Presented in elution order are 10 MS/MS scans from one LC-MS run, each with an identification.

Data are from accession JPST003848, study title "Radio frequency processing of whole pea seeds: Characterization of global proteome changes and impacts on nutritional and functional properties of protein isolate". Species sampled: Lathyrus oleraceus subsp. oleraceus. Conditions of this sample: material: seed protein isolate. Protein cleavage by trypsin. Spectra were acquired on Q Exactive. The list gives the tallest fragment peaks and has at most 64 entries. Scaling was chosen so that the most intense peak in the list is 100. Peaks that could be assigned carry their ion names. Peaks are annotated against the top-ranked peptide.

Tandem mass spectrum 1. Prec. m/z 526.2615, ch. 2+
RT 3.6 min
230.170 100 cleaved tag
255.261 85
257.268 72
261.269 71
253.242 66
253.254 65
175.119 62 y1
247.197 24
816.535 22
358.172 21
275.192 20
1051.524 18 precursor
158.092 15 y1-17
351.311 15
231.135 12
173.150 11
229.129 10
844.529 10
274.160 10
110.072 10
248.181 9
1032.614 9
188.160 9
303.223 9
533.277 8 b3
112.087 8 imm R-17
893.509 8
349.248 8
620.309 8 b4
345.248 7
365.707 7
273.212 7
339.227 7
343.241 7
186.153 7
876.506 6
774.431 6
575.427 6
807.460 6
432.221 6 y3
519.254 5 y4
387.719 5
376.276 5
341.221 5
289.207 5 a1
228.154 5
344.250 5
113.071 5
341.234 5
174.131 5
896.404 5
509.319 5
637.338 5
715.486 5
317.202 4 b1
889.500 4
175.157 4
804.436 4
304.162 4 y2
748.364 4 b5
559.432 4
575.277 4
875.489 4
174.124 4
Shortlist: {"(tmt)-SSESQER": "probable"}

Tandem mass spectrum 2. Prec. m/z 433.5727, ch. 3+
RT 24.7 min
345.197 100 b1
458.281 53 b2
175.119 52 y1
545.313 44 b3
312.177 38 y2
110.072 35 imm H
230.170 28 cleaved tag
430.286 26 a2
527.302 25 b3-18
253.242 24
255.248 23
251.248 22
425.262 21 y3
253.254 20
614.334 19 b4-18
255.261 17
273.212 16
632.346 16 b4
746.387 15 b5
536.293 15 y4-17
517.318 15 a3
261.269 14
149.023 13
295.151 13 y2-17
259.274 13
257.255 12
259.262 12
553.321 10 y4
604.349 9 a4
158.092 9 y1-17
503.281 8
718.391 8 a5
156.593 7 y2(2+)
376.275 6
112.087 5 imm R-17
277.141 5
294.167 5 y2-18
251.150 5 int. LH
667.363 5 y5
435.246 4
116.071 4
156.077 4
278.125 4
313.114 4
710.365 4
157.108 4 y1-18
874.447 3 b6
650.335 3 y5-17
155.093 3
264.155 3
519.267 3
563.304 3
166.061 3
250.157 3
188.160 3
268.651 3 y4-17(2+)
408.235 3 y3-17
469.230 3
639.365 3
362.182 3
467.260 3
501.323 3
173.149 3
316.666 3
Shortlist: {"(tmt)-DLSSNQLHR": "secure"}

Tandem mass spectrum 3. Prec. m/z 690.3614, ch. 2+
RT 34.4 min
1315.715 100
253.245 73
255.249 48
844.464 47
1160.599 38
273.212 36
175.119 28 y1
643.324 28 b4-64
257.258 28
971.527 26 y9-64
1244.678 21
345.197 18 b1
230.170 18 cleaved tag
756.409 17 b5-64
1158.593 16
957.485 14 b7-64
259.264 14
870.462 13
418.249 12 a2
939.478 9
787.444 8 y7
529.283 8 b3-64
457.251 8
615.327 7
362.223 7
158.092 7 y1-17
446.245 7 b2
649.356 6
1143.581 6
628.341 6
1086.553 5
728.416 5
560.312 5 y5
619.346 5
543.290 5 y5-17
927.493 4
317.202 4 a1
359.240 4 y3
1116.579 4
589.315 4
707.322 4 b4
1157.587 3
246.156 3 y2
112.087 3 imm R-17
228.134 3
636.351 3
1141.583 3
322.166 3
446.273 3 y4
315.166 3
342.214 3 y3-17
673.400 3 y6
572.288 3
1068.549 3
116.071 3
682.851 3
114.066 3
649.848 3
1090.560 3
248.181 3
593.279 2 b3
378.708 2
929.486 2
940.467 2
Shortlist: {"(tmt)-DTM(ox)NINSLAR": "probable"}

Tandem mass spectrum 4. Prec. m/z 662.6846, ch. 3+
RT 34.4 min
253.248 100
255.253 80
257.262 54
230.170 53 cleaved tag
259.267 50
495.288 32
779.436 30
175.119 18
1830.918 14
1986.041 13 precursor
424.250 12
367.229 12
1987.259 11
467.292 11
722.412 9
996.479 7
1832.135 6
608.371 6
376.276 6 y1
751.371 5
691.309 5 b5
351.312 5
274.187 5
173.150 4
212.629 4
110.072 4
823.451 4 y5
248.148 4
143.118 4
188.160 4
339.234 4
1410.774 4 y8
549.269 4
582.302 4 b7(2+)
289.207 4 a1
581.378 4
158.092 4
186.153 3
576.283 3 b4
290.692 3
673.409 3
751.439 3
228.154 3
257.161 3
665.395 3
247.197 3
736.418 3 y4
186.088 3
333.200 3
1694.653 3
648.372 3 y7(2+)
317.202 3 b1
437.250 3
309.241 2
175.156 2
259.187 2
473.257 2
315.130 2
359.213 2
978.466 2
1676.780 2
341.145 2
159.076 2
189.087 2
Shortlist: {"(tmt)-SGSDDK(tmt)DSSSWK(tmt)": "probable"}

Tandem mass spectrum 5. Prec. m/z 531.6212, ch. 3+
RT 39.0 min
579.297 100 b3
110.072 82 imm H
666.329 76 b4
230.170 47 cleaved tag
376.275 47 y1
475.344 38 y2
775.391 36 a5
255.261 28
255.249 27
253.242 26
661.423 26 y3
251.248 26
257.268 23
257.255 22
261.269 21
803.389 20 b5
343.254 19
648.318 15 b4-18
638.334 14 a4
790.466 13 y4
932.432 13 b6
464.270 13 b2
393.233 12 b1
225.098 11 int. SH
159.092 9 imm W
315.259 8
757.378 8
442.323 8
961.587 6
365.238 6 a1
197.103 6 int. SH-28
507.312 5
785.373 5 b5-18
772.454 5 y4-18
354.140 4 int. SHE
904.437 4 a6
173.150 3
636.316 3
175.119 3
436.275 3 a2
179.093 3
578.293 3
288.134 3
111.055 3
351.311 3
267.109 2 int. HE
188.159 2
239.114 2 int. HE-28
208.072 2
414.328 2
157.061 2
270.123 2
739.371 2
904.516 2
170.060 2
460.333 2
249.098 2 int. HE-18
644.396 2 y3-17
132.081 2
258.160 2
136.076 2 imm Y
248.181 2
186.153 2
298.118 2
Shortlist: {"(tmt)-YADSHEWVK(tmt)": "secure"}

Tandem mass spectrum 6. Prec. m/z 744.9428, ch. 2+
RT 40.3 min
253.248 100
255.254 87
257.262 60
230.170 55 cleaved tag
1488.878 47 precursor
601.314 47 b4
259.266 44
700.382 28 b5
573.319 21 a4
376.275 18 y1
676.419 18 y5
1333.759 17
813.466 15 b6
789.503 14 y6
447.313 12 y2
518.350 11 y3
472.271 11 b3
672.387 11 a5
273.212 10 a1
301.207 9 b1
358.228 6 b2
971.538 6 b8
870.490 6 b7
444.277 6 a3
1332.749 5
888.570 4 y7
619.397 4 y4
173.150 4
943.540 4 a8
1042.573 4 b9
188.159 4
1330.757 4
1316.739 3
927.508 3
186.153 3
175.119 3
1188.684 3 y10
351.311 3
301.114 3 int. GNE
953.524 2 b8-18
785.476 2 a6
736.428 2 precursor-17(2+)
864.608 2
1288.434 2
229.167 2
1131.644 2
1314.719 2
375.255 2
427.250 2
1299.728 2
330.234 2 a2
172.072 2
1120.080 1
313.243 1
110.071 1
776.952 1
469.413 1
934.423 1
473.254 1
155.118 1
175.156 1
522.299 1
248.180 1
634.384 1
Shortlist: {"(tmt)-AGNEVLGTAAK(tmt)": "secure"}

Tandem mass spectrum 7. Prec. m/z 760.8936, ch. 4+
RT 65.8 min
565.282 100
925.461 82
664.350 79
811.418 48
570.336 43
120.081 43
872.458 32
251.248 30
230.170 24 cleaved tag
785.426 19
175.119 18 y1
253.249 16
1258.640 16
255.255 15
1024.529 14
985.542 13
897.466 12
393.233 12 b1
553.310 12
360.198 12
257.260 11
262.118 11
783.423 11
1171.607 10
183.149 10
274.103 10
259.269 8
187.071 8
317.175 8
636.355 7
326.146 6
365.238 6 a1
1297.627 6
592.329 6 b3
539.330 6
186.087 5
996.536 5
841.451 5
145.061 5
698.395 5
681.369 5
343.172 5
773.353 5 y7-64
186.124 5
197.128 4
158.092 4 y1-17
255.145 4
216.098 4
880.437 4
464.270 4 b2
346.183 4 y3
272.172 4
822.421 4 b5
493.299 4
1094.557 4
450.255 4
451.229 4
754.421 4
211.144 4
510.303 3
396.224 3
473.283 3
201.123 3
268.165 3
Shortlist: {"(tmt)-YAQTEPDK(tmt)LTLGEIWNM(ox)TEGNR": "probable"}

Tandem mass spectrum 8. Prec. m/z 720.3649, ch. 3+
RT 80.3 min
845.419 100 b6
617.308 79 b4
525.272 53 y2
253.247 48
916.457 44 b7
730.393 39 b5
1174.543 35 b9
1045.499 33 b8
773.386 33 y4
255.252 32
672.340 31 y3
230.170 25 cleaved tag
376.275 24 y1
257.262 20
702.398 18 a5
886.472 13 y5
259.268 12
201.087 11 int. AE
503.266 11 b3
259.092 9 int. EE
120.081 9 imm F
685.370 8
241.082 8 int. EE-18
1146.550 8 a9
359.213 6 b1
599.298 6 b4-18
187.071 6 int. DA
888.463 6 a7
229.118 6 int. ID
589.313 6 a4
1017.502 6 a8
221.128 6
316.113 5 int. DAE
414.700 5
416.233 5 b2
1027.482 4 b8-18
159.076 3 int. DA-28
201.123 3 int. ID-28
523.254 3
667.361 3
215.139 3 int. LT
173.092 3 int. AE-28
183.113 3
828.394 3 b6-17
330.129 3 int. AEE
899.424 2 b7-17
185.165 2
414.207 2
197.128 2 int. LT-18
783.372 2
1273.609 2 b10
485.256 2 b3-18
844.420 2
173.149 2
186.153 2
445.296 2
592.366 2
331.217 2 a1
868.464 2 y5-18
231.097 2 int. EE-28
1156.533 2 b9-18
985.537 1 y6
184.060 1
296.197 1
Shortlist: {"[+229.1629]-EGSNIDAEEVLTFC[+45.9877]K[+229.1629]": "probable"}

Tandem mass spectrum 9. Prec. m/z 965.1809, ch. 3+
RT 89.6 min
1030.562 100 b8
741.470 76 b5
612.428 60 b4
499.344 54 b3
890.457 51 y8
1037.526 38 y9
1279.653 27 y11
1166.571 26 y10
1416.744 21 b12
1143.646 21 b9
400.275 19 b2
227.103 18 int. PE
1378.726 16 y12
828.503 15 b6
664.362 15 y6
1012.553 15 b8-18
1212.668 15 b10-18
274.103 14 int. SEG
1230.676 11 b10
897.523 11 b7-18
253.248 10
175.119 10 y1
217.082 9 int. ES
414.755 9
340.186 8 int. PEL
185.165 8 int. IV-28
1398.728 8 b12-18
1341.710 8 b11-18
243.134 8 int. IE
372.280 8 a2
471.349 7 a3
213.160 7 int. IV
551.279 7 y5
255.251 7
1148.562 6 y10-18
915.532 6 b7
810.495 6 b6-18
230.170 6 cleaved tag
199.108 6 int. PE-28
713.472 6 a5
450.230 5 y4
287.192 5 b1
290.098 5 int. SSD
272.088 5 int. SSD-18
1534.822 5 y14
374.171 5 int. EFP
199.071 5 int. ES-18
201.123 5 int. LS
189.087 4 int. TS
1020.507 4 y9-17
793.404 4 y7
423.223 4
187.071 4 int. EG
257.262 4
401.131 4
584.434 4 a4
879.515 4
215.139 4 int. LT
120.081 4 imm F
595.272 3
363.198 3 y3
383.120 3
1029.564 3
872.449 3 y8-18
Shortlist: {"(tmt)-GIVIESSDLSEGVVLEFPELTSSTR": "secure"}

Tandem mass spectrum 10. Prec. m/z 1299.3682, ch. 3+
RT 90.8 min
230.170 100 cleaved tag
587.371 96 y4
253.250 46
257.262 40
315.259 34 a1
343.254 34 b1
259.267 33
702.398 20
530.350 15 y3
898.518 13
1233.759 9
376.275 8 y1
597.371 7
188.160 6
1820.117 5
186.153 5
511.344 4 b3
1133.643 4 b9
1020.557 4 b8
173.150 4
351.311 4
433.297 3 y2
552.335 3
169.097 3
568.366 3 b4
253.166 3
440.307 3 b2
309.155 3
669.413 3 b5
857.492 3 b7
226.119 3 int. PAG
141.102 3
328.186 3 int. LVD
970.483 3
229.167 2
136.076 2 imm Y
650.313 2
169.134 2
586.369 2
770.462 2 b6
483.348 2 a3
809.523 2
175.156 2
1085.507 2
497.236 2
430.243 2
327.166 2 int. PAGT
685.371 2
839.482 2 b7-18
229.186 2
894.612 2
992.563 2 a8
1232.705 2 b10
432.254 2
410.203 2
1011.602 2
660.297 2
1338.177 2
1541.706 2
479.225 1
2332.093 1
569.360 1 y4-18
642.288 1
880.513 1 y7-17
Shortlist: {"(tmt)-LPAGTTSYLVNQDDEEDLRLVDLVIPVNGPGK(tmt)": "probable"}